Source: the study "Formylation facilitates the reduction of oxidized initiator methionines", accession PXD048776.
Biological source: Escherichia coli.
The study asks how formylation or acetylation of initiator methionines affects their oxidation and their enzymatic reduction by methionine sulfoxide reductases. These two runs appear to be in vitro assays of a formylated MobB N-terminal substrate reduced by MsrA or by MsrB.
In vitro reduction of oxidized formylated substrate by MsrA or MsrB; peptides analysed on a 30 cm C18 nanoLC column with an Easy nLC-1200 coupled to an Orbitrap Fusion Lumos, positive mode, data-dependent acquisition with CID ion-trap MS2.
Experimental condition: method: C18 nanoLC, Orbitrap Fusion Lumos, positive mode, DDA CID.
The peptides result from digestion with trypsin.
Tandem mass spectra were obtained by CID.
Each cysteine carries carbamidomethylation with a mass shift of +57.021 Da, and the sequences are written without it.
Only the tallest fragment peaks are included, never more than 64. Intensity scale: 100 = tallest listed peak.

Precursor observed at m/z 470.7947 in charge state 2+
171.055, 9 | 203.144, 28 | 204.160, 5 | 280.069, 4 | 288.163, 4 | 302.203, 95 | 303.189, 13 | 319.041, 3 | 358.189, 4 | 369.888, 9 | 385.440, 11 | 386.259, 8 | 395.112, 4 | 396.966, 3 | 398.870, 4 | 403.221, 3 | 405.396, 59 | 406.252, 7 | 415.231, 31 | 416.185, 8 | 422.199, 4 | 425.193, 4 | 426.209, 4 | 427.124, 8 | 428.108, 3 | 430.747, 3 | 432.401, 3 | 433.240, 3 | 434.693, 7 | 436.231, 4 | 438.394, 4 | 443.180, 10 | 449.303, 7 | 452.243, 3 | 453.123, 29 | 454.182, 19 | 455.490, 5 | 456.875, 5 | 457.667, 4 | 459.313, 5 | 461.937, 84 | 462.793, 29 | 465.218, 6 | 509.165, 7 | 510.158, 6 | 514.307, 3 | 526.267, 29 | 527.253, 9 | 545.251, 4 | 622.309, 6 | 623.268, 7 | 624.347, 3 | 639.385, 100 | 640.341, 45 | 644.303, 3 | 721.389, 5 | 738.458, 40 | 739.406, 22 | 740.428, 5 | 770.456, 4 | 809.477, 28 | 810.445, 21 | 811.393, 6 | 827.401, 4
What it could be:
1) LANQVIVAL: 30%
Neutral mass: 939.575 Da
Ion assignments:
m/z 639.385: b(6)
m/z 302.203: y(3)
m/z 738.458: b(7)
m/z 809.477: b(8)
m/z 203.144: y(2)
m/z 739.406: y(7)-NH3
m/z 810.445: y(8)-NH3